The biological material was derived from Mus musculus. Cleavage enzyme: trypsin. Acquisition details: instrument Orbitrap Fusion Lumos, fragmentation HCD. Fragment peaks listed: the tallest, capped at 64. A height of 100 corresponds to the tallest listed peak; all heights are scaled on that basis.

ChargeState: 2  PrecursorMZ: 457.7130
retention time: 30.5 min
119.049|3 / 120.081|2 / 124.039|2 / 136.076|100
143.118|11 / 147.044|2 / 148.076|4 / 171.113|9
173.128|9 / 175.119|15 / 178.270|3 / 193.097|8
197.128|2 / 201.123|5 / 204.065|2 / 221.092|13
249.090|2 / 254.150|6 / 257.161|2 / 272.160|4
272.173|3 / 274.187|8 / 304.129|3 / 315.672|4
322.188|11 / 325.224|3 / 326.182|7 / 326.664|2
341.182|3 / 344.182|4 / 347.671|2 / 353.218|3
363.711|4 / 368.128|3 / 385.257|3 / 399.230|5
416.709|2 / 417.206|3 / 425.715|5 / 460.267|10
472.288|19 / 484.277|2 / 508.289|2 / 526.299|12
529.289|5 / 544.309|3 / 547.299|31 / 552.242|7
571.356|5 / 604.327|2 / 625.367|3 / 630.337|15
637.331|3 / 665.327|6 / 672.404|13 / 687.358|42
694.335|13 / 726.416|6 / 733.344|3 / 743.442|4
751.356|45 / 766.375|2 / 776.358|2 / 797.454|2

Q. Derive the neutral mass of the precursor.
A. Multiplying (m/z − 1.00728) by 2 gives a neutral mass of 913.411 Da.

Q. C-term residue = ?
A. That is arginine (R).

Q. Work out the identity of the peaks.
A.
175.119	y1 +R
274.187	y2 +V
460.267	y3 +W
547.299	y4 +S
694.335	y5 +M(+15.99)
347.671	y5^2
751.356	y6 +G
221.092	b2 +YG
368.128	b3 +M(+15.99)
257.161	y2-17
529.289	y4-18
630.337	y5-64
315.672	y5-64^2
687.358	y6-64
733.344	y6-18
304.129	b3-64
193.097	a2
425.715	precursor-64^2
136.076	imm. Y

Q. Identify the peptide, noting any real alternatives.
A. YGM(+15.99)SWVR
ID confidence: very high, 99%

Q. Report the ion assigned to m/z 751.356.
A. m/z 751.356 is identified as y6, representing the last 6 residues (GMSWVR), charge 1+.

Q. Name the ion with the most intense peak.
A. The identity of the m/z 136.076 peak is imm. Y: the immonium ion of tyrosine.

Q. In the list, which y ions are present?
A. y1, y2, y3, y4, y5 and y6.

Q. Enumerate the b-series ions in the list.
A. b2 and b3.